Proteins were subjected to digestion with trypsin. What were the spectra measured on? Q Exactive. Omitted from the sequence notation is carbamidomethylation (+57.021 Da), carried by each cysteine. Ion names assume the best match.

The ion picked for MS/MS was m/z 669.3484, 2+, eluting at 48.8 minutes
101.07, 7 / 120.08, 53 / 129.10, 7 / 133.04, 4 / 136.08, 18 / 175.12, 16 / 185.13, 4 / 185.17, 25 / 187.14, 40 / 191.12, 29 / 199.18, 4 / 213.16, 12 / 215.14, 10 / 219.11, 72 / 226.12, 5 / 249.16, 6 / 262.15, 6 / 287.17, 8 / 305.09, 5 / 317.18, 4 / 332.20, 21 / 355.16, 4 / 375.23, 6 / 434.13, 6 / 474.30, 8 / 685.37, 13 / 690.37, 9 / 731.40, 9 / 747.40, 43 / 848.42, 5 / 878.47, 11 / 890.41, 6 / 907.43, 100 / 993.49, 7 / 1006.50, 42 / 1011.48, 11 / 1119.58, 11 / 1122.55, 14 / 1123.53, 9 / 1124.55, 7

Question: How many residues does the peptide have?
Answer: 12 residues long.

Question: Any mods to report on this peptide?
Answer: No modification to report.

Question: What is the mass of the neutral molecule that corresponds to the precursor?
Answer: With 1.00728 as the proton mass, (m/z − 1.00728) × 2 = 1336.682 Da.

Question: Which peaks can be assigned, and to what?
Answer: 175.12 y1; 262.15 y2; 375.23 y3; 474.30 y4; 690.37 y6; 747.40 y7; 907.43 y8; 1006.50 y9; 1119.58 y10; 219.11 b2; 332.20 b3; 890.41 y8-NH3; 191.12 a2; 185.13 int. AL; 185.17 int. LV-CO; 213.16 int. LV; 305.09 int. CGS; 434.13 int. CGSE; 120.08 immonium F; 133.04 immonium C(cam)

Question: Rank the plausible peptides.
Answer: FALVCGSEVLSR
Posterior probability: 0.99